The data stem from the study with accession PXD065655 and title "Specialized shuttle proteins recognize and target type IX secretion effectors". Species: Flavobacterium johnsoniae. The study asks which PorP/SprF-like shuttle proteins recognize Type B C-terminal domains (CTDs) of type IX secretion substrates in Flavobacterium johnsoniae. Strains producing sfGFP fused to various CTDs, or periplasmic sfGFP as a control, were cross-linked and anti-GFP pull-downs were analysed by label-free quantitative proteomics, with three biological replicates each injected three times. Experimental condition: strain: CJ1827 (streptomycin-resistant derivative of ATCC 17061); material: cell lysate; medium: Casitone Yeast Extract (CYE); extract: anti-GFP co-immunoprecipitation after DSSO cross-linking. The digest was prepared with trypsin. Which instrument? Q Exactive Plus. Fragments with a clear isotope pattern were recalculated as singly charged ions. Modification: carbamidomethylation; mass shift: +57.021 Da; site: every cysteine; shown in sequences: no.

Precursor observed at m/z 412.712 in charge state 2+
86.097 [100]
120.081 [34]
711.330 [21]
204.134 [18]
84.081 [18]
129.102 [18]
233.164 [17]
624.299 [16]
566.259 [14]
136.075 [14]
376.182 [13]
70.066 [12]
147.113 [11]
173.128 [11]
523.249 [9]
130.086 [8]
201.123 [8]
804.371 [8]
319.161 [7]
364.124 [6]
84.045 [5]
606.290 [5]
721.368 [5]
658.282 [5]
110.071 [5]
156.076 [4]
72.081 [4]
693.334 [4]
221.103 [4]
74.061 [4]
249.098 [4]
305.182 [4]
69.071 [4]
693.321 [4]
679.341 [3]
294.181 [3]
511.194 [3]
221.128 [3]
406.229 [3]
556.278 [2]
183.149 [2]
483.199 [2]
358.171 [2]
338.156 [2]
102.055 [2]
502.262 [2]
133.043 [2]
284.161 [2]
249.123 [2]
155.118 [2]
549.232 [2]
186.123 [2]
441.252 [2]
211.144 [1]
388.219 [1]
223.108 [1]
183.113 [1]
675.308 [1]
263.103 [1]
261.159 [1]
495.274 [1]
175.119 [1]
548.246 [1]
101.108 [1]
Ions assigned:
- 147.113: y1
- 204.134: y2
- 319.161: y3
- 376.182: y4
- 523.249: y5
- 624.299: y6
- 711.330: y7
- 201.123: b2
- 129.102: y1-H2O
- 130.086: y1-NH3
- 186.123: y2-H2O
- 358.171: y4-H2O
- 606.290: y6-H2O
- 693.321: y7-H2O
- 183.113: b2-H2O
- 284.161: b3-H2O
- 173.128: a2
- 221.128: TF-CO internal
- 249.123: TF internal
- 74.061: imm. T
- 84.081: imm. K-NH3
- 86.097: imm. L/I
- 101.108: imm. K
- 120.081: imm. F
Shortlist:
* ISTFGN(+0.98)GK (very strong)
Modified residues: deamidation on N6; Chemical formula: C36H57N9O13; Calculated monoisotopic mass: 823.4076 Da; Backbone bonds with an ion: 7 of 7; Order not shown by the fragments: none